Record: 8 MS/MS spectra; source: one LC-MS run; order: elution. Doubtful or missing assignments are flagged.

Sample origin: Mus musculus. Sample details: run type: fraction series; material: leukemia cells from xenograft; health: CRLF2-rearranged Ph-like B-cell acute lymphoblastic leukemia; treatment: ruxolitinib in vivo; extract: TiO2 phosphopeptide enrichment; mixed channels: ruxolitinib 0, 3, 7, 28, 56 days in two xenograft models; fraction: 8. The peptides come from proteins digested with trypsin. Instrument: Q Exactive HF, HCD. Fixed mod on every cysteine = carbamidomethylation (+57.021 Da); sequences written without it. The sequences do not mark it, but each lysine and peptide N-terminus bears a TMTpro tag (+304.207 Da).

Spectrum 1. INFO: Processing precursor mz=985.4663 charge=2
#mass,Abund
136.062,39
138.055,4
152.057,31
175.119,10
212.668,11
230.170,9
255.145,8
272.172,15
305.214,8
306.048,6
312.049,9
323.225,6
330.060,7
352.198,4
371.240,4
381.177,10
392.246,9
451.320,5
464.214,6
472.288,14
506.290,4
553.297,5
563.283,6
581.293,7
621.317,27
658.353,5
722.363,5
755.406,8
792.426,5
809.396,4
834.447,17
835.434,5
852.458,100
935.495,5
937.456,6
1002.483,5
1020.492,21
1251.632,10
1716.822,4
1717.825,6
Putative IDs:
  SNDTSQT[+79.9663]PPGETVPR [0.99]
Share of listed intensity explained: 64%; Order taken from the database: G10-E11
Ions assigned: 175.119 = y1, 255.145 = y2-NH3, 272.172 = y2, 305.214 = whole tag, 371.240 = y3, 381.177 = internal PPGE, 392.246 = b1, 472.288 = y4, 506.290 = b2, 581.293 = internal PPGETV, 621.317 = b3, 658.353 = y6, 722.363 = b4, 755.406 = y7, 809.396 = b5, 834.447 = y8-H2O, 835.434 = y8-NH3, 852.458 = y8, 935.495 = y9-H3PO4, 937.456 = b6, 1020.492 = b7-H3PO4, 1251.632 = y12-H3PO4

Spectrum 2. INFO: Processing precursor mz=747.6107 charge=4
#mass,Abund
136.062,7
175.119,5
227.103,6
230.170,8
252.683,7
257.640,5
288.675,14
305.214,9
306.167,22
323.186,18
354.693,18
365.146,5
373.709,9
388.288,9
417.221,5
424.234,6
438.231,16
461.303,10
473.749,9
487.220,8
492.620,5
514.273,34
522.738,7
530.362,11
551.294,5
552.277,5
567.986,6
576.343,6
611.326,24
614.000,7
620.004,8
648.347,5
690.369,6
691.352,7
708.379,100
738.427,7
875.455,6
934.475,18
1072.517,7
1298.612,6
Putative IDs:
  RDS[+79.9663]TEAPKPESS[+79.9663]PEPPPGQGR [0.75]
  RDS[+79.9663]TEAPKPES[+79.9663]SPEPPPGQGR [0.20]
The doubt is over which residue is modified.
Ions assigned for the first candidate: 175.119 = y1, 227.103 = internal PE, 257.640 = y5 2+, 288.675 = b2 2+, 305.214 = whole tag, 306.167 = y6 2+, 323.186 = b3-H3PO4 2+, 354.693 = y7 2+, 373.709 = b4-H3PO4 2+, 417.221 = y4, 438.231 = b5-H3PO4 2+, 473.749 = b6-H3PO4 2+, 487.220 = b5 2+, 514.273 = y5, 522.738 = b6 2+, 530.362 = internal PK, 576.343 = b2, 611.326 = y6, 691.352 = y7-NH3, 708.379 = y7, 738.427 = b8-H3PO4 2+, 875.455 = b5-H3PO4, 934.475 = y9, 1072.517 = y17 2+

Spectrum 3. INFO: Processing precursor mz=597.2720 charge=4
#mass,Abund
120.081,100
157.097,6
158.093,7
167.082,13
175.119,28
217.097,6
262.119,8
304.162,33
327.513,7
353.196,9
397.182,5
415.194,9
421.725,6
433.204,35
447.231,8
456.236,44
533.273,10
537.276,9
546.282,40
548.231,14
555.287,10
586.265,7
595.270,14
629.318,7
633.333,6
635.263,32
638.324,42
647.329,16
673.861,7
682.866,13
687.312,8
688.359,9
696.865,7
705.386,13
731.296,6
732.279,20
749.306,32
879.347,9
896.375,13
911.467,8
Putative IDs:
  ERDHS[+79.9663]PTPSVFNSDEER [0.98]
Share of listed intensity explained: 72%; Order taken from the database: E1-D3, S5-V10
Ions assigned: 120.081 = imm. F, 158.093 = y1-NH3, 175.119 = y1, 262.119 = internal FN, 304.162 = y2, 353.196 = b3 2+, 415.194 = y3-H2O, 421.725 = b4 2+, 433.204 = y3, 456.236 = b5-H3PO4 2+, 548.231 = y4, 555.287 = b7-H3PO4 2+, 595.270 = b7-H2O 2+, 635.263 = y5, 647.329 = b9-H3PO4 2+, 687.312 = b9-H2O 2+, 688.359 = b3-NH3, 696.865 = b10-H3PO4 2+, 705.386 = b3, 731.296 = y6-H2O, 732.279 = y6-NH3, 749.306 = y6, 879.347 = y7-NH3, 896.375 = y7, 911.467 = b5-H3PO4

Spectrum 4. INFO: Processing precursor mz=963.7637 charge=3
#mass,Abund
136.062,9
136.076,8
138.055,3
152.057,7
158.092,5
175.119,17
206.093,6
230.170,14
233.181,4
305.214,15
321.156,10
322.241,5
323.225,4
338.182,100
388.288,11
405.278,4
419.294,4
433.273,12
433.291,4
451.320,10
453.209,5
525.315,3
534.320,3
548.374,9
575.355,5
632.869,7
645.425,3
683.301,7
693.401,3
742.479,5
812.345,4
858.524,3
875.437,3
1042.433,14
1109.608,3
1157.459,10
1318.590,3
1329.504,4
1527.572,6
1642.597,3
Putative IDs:
  QKFHDS[+79.9663]EGDDTEETEDYR [0.99]
Share of listed intensity explained: 69%; Order taken from the database: F3-H4, S6-E7, G8-D9, T11-E12, T14-E15
Ions assigned: 136.076 = imm. Y, 158.092 = y1-NH3, 175.119 = y1, 305.214 = whole tag, 321.156 = y2-NH3, 338.182 = y2, 405.278 = a1, 433.273 = b1, 433.291 = b2 2+, 453.209 = y3, 575.355 = b4 2+, 632.869 = b5 2+, 683.301 = y5, 812.345 = y6, 875.437 = b10-H3PO4 2+, 1042.433 = y8, 1157.459 = y9, 1329.504 = y11, 1527.572 = y13-H3PO4, 1642.597 = y14-H3PO4

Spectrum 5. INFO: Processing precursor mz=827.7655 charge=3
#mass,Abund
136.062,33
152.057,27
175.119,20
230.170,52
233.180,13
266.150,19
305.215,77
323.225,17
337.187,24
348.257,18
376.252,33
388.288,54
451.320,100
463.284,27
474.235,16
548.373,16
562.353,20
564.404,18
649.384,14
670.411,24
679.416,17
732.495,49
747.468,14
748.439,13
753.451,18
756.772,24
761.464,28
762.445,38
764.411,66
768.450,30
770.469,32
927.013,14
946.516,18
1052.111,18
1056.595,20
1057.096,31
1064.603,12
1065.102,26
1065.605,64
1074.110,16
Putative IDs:
  ASVSDLS[+79.9663]PRERS[+79.9663]PALK [0.98]
Share of listed intensity explained: 40%; Order taken from the database: L6-S12, P13-A14
Ions assigned: 305.215 = whole tag, 348.257 = a1, 376.252 = b1, 451.320 = y1, 463.284 = b2, 562.353 = b3, 564.404 = y2, 649.384 = b4, 670.411 = y9-H3PO4 2+, 732.495 = y4, 764.411 = b5, 946.516 = b7-H3PO4

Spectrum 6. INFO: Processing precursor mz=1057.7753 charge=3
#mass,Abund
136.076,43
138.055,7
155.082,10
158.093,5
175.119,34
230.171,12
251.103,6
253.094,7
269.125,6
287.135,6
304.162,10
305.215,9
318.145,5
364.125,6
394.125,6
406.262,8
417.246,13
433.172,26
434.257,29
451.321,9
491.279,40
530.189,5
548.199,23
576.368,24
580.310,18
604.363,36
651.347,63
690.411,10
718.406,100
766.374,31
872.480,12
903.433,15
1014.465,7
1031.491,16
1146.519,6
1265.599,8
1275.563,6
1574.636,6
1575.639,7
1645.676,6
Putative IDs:
  EGINPGYDDYADS[+79.9663]DEDQHDAYLER [0.95]
Share of listed intensity explained: 94%; Order taken from the database: P5-G6, Y7-D9, Y10-D14
Ions assigned: 136.076 = imm. Y, 155.082 = internal PG, 158.093 = y1-NH3, 175.119 = y1, 253.094 = internal HD, 269.125 = internal NPG, 287.135 = y2-NH3, 304.162 = y2, 305.215 = whole tag, 318.145 = internal PGY, 394.125 = internal YDD, 406.262 = a1, 417.246 = y3, 433.172 = internal PGYD, 434.257 = b1, 491.279 = b2, 548.199 = internal PGYDD, 576.368 = a3, 580.310 = y4, 604.363 = b3, 651.347 = y5, 690.411 = a4, 718.406 = b4, 766.374 = y6, 872.480 = b6, 903.433 = y7, 1014.465 = y8-NH3, 1031.491 = y8, 1146.519 = y9, 1265.599 = b9, 1275.563 = y10, 1574.636 = y13-H3PO4, 1575.639 = y13-H3PO4 iso1, 1645.676 = y14-H3PO4

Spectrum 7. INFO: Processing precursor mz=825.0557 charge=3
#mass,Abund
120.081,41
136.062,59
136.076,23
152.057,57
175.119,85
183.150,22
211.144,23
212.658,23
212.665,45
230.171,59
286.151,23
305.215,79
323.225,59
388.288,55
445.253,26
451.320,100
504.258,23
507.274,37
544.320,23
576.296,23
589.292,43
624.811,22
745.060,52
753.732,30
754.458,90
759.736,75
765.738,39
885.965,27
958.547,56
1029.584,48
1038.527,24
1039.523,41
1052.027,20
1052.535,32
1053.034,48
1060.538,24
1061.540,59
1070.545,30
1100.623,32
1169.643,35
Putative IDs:
  SDS[+79.9663]STSRTS[+79.9663]AAGFPLVAAQR [0.50]
  SDSS[+79.9663]TSRTS[+79.9663]AAGFPLVAAQR [0.15]
  SDS[+79.9663]STSRT[+79.9663]SAAGFPLVAAQR [0.05]
  SDSSTS[+79.9663]RTS[+79.9663]AAGFPLVAAQR [0.05]
  other [0.25]
The doubt is over which residue is modified.
Ions assigned for the first candidate: 120.081 = imm. F, 175.119 = y1, 286.151 = y2-NH3, 305.215 = whole tag, 445.253 = y4, 504.258 = b7-H3PO4 2+, 507.274 = b2, 544.320 = y5, 576.296 = b3-H3PO4, 754.458 = y7, 958.547 = y9, 1029.584 = y10, 1100.623 = y11, 1169.643 = y12-H3PO4

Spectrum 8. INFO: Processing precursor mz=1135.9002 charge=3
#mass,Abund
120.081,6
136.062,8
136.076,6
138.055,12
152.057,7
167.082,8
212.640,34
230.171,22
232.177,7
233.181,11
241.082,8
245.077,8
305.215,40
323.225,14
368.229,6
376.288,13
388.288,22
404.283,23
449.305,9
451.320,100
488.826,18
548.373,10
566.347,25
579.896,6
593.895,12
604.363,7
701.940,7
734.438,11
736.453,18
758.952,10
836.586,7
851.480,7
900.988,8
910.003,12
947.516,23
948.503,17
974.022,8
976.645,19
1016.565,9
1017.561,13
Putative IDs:
  VKAS[+79.9663]PITNDGEDEFVPS[+79.9663]DGLDK [0.99]
Share of listed intensity explained: 53%; Order taken from the database: A3-S17, G19-L20
Ions assigned: 120.081 = imm. F, 245.077 = internal ED, 305.215 = whole tag, 376.288 = a1, 404.283 = b1, 451.320 = y1, 488.826 = b4-H3PO4 2+, 566.347 = y2, 593.895 = b6-H3PO4 2+, 736.453 = y4, 758.952 = b9-H3PO4 2+, 836.586 = b2, 851.480 = y5, 974.022 = b13-H3PO4 2+, 976.645 = b4-H3PO4, 1017.561 = y7-H3PO4